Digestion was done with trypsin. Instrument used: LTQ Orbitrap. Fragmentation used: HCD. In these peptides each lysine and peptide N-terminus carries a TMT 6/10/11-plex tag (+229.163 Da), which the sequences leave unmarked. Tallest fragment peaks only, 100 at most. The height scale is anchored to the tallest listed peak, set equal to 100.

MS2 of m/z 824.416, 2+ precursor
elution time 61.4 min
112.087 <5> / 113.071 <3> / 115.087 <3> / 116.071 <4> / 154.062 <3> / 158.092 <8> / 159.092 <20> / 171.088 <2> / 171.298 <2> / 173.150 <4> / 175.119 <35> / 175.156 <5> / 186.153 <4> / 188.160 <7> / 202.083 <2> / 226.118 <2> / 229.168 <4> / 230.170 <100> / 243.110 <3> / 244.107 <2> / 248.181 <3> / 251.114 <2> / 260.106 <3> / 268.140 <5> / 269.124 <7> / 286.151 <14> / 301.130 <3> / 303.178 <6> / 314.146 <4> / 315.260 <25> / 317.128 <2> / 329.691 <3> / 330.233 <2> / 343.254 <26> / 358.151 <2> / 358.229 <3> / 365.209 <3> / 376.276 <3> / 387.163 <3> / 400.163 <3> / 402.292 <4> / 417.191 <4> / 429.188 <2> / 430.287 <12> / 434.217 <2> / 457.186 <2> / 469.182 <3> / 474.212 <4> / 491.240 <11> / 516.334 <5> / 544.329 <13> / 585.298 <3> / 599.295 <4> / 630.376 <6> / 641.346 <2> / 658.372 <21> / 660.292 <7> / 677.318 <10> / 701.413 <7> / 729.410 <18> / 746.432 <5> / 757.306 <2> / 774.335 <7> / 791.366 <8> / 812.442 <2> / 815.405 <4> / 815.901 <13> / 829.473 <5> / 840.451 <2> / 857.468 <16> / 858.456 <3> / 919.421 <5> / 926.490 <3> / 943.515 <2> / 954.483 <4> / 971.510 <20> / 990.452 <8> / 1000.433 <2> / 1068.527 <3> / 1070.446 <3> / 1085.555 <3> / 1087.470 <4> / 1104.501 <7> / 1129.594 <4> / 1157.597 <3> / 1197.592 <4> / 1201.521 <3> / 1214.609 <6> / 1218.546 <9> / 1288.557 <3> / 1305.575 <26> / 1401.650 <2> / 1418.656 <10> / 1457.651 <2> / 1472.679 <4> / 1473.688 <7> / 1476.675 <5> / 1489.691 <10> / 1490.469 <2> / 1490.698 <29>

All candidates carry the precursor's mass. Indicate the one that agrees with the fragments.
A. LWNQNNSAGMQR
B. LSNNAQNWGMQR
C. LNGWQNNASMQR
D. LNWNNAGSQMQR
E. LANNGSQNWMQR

Pick B, LSNNAQNWGMQR.

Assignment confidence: very high
Fragment matches: imm(R-NH3) = 112.087 | y1-NH3 = 158.092 | imm(W) = 159.092 | y1 = 175.119 | int SN = 202.083 | intact tag = 230.170 | int QN = 243.110 | int WG = 244.107 | int MQ = 260.106 | y2-NH3 = 286.151 | int NW = 301.130 | y2 = 303.178 | int NAQ = 314.146 | a1 = 315.260 | int GMQ = 317.128 | b1 = 343.254 | int NWG = 358.151 | int SNNA = 387.163 | a2 = 402.292 | y3-NH3 = 417.191 | int QNW = 429.188 | b2 = 430.287 | y3 = 434.217 | y4-NH3 = 474.212 | y4 = 491.240 | a3 = 516.334 | b3 = 544.329 | a4 = 630.376 | b4-NH3 = 641.346 | b4 = 658.372 | y5-NH3 = 660.292 | y5 = 677.318 | a5 = 701.413 | b5 = 729.410 | y6-NH3 = 774.335 | y6 = 791.366 | precursor-H2O^2+ = 815.405 | precursor-NH3^2+ = 815.901 | a6 = 829.473 | b6 = 857.468 | y7 = 919.421 | a7 = 943.515 | b7-NH3 = 954.483 | b7 = 971.510 | y8 = 990.452 | y9-NH3 = 1087.470 | y9 = 1104.501 | a8 = 1129.594 | b8 = 1157.597 | b9-NH3 = 1197.592 | y10-NH3 = 1201.521 | b9 = 1214.609 | y10 = 1218.546 | y11-NH3 = 1288.557 | y11 = 1305.575